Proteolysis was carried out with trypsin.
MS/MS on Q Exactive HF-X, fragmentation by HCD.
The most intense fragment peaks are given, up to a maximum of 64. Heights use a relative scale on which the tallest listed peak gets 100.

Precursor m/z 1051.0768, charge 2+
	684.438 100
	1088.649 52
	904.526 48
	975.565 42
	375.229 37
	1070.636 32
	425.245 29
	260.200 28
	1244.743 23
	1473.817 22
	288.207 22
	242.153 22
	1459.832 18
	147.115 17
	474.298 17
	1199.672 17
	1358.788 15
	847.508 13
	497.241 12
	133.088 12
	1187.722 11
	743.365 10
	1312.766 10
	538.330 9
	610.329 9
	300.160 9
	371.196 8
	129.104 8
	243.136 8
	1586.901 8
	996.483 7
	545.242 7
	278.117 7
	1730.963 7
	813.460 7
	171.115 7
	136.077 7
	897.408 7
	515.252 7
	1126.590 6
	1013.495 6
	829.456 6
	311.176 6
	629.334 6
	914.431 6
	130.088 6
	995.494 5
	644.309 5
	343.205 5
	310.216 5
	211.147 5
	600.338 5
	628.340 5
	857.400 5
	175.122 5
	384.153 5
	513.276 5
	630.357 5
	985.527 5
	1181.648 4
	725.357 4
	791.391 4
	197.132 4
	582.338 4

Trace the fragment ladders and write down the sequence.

Precursor m/z 1051.0768 at 2+ works out to 2100.139 Da neutral mass.

Starting from water plus a proton (19.018), the y series reads from the C-terminus:
y1 147.115: +128.097 = K
y2 260.200: +113.085 = L/I
y3 375.229: +115.029 = D
y4 474.298: +99.069 = V
y6 684.438: +210.140 = maybe L/I + P; order not shown
y7 847.508: +163.070 = Y
y8 904.526: +57.018 = G
y9 975.565: +71.039 = A
y10 1088.649: +113.084 = L/I
y11 1187.722: +99.073 = V
y12 1244.743: +57.021 = G
y13 1358.788: +114.045 = N
y14 1473.817: +115.029 = D
y15 1586.901: +113.084 = L/I
y17 1730.963: +144.062 = maybe G + S; order not shown
Difference between MH+ and the last y ion: 370.18 = residues not identified by this step

b ladder, read from the N-terminal end, beginning with a proton (1.007):
b? 242.153: +241.146 = maybe L/I + Q; order not shown
b? 371.196: +129.043 = E
b? 515.252: +144.056 = maybe G + S; order not shown
b? 628.340: +113.088 = L/I
b? 743.365: +115.025 = D
b? 914.431: +171.066 = maybe G + N; order not shown
b? 1013.495: +99.064 = V
b? 1126.590: +113.095 = L/I

Together the steps give [241.146 Da]E[144.056 Da]LDNGVLAGY[210.140 Da]VDLK, with each open stretch written as its mass. L stands for leucine or isoleucine, which have the same mass.

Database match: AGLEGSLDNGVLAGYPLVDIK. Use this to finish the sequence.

AGL weighs 241.143, for the gap of 241.146.
GS weighs 144.053, for the gap of 144.056.
PL weighs 210.137, for the gap of 210.140.
The whole peptide comes to 2100.110 Da, against 2100.139 measured.

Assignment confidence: near certain
Fragment ions: 129.104 -> y1-H2O | 130.088 -> y1-NH3 | 136.077 -> immonium Y | 147.115 -> y1 | 171.115 -> internal GL | 211.147 -> internal PL | 242.153 -> b3 | 243.136 -> internal LE | 260.200 -> y2 | 300.160 -> internal GLE | 310.216 -> internal PLV | 343.205 -> a4 | 371.196 -> b4 | 375.229 -> y3 | 425.245 -> internal PLVD | 474.298 -> y4 | 497.241 -> b6-H2O | 515.252 -> b6 | 538.330 -> internal PLVDI | 610.329 -> b7-H2O | 628.340 -> b7 | 684.438 -> y6 | 725.357 -> b8-H2O | 743.365 -> b8 | 847.508 -> y7 | 897.408 -> b10-NH3 | 904.526 -> y8 | 914.431 -> b10 | 975.565 -> y9 | 995.494 -> b11-H2O | 996.483 -> b11-NH3 | 1013.495 -> b11 | 1070.636 -> y10-H2O | 1088.649 -> y10 | 1126.590 -> b12 | 1187.722 -> y11 | 1244.743 -> y12 | 1358.788 -> y13 | 1473.817 -> y14 | 1586.901 -> y15 | 1730.963 -> y17